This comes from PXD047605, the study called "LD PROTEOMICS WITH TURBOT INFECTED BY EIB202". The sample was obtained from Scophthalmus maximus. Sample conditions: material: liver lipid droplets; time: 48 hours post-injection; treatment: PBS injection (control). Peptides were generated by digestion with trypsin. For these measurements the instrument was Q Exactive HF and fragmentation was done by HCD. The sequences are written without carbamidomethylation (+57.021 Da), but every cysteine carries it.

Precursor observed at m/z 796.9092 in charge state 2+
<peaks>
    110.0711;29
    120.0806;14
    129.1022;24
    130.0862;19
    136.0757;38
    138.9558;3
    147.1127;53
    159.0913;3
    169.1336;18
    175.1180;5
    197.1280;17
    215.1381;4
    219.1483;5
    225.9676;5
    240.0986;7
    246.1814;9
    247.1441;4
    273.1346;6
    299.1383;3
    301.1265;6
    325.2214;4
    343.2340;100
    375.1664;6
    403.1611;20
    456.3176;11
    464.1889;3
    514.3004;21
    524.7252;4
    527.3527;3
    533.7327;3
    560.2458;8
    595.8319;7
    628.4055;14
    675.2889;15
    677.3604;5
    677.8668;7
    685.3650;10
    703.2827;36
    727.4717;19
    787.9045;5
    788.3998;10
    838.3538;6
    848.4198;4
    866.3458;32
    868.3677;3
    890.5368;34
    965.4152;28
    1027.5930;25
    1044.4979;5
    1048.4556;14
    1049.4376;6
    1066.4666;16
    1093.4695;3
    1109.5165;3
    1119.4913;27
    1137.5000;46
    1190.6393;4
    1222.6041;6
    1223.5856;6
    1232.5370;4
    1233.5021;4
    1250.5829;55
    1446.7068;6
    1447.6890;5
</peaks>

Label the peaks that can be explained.
147.1127	y1
246.1814	y2
343.2340	y3
456.3176	y4
527.3527	y5
628.4055	y6
727.4717	y7
890.5368	y8
1027.5930	y9
514.3004	y9(2+)
595.8319	y10(2+)
677.3604	y11(2+)
240.0986	b2
403.1611	b3
703.2827	b5
866.3458	b6
965.4152	b7
1066.4666	b8
533.7327	b8(2+)
1137.5000	b9
1250.5829	b10
1446.7068	b12
129.1022	y1-H2O
130.0862	y1-NH3
325.2214	y3-H2O
1048.4556	b8-H2O
1049.4376	b8-NH3
524.7252	b8-H2O(2+)
1119.4913	b9-H2O
560.2458	b9-H2O(2+)
375.1664	a3
675.2889	a5
838.3538	a6
787.9045	precursor-H2O(2+)
788.3998	precursor-NH3(2+)
169.1336	internal PV-CO
197.1280	internal PV
110.0711	imm(H)
136.0757	imm(Y)
677.8668	y11(2+) isotope

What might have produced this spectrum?
[-17.0265]-QQYYHYVTALPVK
Match probability: 0.99

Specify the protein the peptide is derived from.
NPC intracellular cholesterol transporter 2 (LOC118285670, A0A8D2ZSL6), residues 115 to 127 (shared; other genes: 1).